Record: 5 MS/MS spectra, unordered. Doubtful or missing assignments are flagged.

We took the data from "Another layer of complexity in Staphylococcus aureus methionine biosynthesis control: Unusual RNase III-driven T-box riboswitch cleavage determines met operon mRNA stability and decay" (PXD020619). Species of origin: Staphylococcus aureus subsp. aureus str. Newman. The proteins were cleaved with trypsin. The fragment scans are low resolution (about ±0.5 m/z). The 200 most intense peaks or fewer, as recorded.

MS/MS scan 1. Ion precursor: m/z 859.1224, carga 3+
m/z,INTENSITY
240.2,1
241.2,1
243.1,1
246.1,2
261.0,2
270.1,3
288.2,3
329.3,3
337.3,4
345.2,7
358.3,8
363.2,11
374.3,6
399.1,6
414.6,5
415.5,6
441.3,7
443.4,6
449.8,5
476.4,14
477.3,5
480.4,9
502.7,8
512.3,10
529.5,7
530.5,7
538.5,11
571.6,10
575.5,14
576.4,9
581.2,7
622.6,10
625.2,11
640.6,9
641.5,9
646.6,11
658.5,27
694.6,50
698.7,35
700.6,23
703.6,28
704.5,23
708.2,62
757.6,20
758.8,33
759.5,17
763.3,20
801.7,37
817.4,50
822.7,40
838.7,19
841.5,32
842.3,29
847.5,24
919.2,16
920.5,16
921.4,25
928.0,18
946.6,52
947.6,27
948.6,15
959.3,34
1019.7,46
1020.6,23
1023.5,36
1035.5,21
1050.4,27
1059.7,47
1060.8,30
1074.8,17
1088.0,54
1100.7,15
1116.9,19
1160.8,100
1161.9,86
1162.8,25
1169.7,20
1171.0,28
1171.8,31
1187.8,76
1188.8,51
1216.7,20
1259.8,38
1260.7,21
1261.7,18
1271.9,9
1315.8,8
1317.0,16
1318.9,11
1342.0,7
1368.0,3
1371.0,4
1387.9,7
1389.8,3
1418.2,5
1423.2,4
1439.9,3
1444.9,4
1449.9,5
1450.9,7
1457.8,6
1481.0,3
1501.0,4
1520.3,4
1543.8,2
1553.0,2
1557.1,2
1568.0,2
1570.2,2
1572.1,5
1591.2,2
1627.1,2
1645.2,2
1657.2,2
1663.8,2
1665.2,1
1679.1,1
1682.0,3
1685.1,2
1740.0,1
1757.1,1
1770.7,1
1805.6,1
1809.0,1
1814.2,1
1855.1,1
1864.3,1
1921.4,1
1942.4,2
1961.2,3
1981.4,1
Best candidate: ATDIEKTDEAIKVTLENGAVLESK via the M+1 peak
How sure: 99%
Modifications: none
Theoretical neutral mass: 2573.3436 Da
Matched intensity: 57%
Protein's organism: Staphylococcus aureus
Order not fixed by the main ion series: A1-T2, T7-E9, E22-K24
What each peak is: 288.2 b3, 363.2 y3, 476.4 y4, 477.3 y4 13C, 512.3 b5-H2O, 575.5 y5, 625.2 b17+++, 646.6 y6, 658.5 b6 or b12++, 694.6 y13++, 700.6 b20+++, 703.6 y7, 708.2 b13++, 758.8 b14++, 763.3 y21+++, 801.7 y22+++, 817.4 y8, 946.6 y9, 947.6 y9 13C, 959.3 y18++, 1023.5 y19++, 1050.4 b20++, 1059.7 y10, 1060.8 y10 13C, 1074.8 b10, 1088.0 y20++, 1160.8 y11, 1161.9 y11 13C, 1169.7 b11-H2O, 1187.8 b11, 1188.8 b11 13C, 1259.8 y12, 1260.7 y12 13C, 1315.8 b12, 1387.9 y13, 1501.0 y14, 1572.1 y15

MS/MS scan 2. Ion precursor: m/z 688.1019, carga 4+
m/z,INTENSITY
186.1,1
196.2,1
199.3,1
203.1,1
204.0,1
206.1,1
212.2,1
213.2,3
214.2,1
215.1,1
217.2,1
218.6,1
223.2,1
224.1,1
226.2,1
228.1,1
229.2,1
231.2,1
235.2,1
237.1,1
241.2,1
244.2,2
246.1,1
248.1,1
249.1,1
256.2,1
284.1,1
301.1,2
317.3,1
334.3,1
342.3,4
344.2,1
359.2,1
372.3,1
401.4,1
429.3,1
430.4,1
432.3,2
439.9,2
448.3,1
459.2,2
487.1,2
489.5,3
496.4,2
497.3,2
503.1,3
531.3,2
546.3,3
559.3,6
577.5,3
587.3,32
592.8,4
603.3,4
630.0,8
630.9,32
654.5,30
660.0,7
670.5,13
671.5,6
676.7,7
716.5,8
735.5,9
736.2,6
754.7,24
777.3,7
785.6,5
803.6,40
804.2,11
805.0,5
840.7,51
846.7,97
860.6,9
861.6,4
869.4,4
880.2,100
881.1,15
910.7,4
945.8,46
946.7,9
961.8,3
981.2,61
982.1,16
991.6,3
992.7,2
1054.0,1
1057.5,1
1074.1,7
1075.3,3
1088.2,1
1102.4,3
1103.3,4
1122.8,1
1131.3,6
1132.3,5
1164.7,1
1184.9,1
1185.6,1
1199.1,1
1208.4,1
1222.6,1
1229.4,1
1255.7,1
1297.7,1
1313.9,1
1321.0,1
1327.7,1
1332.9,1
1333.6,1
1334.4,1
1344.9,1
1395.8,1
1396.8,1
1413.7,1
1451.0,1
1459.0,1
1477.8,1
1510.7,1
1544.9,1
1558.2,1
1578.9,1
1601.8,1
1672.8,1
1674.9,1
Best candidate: IVEFGGWAMPVQFSSIK(+8.01)EEHNAVR(+10.01)
How sure: 99%
Modifications: a heavy SILAC label on K17 and a heavy SILAC label on R24
Theoretical neutral mass: 2748.3813 Da
Matched intensity: 67%
Protein's organism: Staphylococcus aureus
Order not fixed by the main ion series: I1-V2, P10-E18, E19-R24
What each peak is: 213.2 b2, 342.3 b3, 489.5 b4, 546.3 b5, 587.3 y15+++, 603.3 b6, 630.9 y16+++, 654.5 y17+++, 716.5 y18+++, 735.5 y6, 754.7 y20+++, 803.6 y21+++, 846.7 y22+++, 860.6 b8, 861.6 b8 13C, 880.2 y15++, 945.8 y16++, 981.2 y17++, 991.6 b9, 992.7 b9 13C, 1074.1 y18++, 1131.3 y20++

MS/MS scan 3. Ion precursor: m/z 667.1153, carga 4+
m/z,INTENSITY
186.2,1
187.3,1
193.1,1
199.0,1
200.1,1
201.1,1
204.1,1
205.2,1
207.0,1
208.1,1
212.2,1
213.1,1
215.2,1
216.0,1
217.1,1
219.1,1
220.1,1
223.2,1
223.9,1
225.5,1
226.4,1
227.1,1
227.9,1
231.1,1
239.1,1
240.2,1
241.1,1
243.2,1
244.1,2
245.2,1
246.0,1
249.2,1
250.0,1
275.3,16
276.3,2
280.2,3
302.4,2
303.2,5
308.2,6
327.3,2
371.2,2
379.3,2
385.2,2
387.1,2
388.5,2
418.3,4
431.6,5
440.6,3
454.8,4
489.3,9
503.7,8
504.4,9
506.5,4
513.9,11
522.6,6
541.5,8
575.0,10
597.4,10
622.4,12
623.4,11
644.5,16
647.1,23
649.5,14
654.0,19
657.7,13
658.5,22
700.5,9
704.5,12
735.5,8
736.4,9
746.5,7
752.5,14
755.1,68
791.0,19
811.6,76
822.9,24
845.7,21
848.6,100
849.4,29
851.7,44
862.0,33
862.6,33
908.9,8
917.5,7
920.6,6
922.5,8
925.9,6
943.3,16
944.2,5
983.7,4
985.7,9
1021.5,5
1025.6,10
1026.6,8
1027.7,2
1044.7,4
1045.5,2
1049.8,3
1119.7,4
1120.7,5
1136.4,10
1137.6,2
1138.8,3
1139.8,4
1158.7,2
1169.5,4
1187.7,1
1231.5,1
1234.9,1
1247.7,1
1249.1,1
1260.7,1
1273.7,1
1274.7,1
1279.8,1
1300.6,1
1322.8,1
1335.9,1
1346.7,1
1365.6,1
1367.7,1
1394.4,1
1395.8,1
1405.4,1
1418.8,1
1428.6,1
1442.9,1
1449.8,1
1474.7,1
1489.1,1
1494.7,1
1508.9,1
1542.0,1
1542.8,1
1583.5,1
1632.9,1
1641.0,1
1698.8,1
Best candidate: ISKEELDQTLTDLH(+57.02)KENLLLQK
How sure: 50%
Next best: ISKEELDQTLTDLHKE(+57.02)NLLLQK (confidence 10%); ISKEELDQTLTDLHK(+57.02)ENLLLQK (confidence 10%); ISKEELDQTLTD(+57.02)LHKENLLLQK (confidence 5%)
The doubt is over which residue is modified.
What each peak is for the leading candidate: 275.3 y2, 388.5 y3, 503.7 y12+++, 513.9 b9-H2O++, 541.5 y13+++, 575.0 y14+++, 597.4 y5-NH3, 647.1 y10++ or b16+++, 700.5 b6, 704.5 y11++, 755.1 y12++, 811.6 y13++, 822.9 y20+++, 851.7 y21+++, 862.0 y14++, 925.9 y15++, 943.3 b8, 944.2 b8 13C, 983.7 y16++, 985.7 y8, 1044.7 b9, 1045.5 b9 13C, 1139.8 b19++, 1169.5 y19++

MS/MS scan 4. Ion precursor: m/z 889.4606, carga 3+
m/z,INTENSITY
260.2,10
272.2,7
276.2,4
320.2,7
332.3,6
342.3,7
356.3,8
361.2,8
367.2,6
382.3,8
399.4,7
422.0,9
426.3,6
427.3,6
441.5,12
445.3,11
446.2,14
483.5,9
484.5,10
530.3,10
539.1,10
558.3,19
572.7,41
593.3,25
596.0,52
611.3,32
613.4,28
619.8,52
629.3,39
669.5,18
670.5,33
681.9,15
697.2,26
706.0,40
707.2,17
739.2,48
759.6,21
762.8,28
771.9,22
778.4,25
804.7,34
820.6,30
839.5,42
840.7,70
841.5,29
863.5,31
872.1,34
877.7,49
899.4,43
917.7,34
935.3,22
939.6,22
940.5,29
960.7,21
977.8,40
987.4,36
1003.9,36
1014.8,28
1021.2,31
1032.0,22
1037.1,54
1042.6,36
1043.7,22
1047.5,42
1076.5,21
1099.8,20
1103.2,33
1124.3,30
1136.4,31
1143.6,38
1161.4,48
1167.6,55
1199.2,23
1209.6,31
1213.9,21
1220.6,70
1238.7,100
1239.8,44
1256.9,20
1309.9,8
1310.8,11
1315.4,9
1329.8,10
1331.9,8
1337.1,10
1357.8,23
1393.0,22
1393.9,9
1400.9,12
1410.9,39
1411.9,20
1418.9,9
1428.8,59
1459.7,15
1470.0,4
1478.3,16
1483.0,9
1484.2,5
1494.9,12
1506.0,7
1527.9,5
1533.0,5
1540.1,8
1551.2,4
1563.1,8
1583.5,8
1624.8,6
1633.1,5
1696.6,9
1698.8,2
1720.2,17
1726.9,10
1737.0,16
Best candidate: IVDVMTQENLITAPVNTTLEEAEK(+8.01)
How sure: 90%
Modifications: a heavy SILAC label on K24
Theoretical neutral mass: 2665.3612 Da
Matched intensity: 24%
Protein's organism: Staphylococcus aureus
Order not fixed by the main ion series: I1-M5, T6-Q7, E8-L10, P14-V15, N16-L19, E21-K24
What each peak is: 399.4 a4, 484.5 y4, 558.3 b5, 613.4 y5, 670.5 b12-H2O++, 706.0 y13++, 762.8 y14++, 940.5 y17++, 1042.6 y9, 1043.7 y9 13C, 1143.6 b10, 1238.7 y11, 1239.8 y11 13C, 1256.9 b23++ or b11, 1309.9 y12, 1357.8 b12, 1410.9 y13, 1411.9 y13 13C, 1428.8 b13, 1506.0 y14-H2O, 1624.8 b15

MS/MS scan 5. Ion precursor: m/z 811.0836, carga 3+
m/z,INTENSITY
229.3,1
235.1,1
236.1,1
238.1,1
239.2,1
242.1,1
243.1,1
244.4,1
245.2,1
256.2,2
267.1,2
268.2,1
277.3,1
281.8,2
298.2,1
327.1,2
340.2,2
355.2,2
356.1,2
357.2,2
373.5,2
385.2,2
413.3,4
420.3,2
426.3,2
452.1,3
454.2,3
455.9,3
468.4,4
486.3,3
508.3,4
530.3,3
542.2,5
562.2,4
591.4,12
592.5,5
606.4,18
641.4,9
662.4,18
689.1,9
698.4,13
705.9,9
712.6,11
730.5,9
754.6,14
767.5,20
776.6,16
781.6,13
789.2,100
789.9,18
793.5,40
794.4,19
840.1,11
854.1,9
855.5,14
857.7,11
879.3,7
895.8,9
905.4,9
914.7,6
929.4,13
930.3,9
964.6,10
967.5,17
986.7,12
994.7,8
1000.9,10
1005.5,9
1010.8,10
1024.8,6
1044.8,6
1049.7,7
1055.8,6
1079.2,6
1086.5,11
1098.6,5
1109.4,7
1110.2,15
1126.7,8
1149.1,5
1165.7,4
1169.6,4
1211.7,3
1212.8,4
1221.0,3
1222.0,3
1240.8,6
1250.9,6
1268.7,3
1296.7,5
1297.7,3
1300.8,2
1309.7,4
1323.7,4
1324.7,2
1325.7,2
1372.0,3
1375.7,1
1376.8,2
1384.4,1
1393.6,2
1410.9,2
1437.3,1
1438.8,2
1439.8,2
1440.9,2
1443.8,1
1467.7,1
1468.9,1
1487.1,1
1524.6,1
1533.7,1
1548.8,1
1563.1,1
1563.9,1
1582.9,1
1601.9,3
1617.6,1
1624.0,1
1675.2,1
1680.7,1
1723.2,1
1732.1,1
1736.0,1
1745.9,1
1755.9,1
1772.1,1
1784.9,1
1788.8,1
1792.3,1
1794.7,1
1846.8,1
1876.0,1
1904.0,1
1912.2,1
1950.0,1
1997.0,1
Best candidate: NQLGDLLTPPGNPQNFDLNEVK(+8.01)
How sure: 70%
What each peak is: 413.3 b4, 606.4 y10++, 641.4 b6, 754.6 b7, 789.2 y14++, 854.1 b16++, 855.5 b8 or y7-NH3, 986.7 y8, 1049.7 b10, 1086.5 y20-H2O++ or y20-NH3++, 1211.7 y10, 1221.0 b12, 1300.8 b13-NH3, 1325.7 y11